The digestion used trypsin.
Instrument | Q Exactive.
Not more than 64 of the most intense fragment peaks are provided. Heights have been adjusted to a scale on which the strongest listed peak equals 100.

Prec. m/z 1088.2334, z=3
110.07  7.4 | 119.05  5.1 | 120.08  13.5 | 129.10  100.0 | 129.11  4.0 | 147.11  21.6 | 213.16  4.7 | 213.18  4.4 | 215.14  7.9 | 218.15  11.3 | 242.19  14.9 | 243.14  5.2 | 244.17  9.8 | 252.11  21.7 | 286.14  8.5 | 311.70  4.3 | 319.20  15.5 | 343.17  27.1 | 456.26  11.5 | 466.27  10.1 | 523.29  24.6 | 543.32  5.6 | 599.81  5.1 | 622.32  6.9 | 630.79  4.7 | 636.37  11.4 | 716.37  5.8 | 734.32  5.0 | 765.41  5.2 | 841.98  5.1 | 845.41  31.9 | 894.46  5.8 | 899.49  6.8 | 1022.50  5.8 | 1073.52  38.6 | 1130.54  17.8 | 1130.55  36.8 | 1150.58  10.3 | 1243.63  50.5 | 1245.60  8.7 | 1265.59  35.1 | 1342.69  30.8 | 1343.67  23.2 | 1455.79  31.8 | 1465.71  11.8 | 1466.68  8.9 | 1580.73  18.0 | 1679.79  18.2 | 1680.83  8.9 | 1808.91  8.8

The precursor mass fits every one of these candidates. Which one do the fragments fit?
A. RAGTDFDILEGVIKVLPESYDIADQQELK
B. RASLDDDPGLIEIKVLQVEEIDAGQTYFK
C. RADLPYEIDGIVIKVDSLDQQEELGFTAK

The answer is C.

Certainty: 99%
Labelled peaks:
  129.10 y1-H2O
  1243.63 b11
  1073.52 b9
  1130.55 b10
  1265.59 y11
  845.41 b7
  1455.79 b13
  1342.69 b12
  343.17 b3
  523.29 y5
  147.11 y1
  1679.79 y15
  1580.73 y14
  319.20 y3
  242.19 internal IK
  120.08 imm. F
  1465.71 y13
  456.26 b4
  636.37 y6
  218.15 y2
  1150.58 y10
  466.27 y4
  286.14 internal IDG
  215.14 internal EI-CO
  622.32 b11²⁺
  899.49 b16²⁺
  1022.50 y9
  894.46 y8
  716.37 b6
  243.14 internal EI
  765.41 y7
  841.98 b15²⁺
  213.16 internal IV
  129.11 a1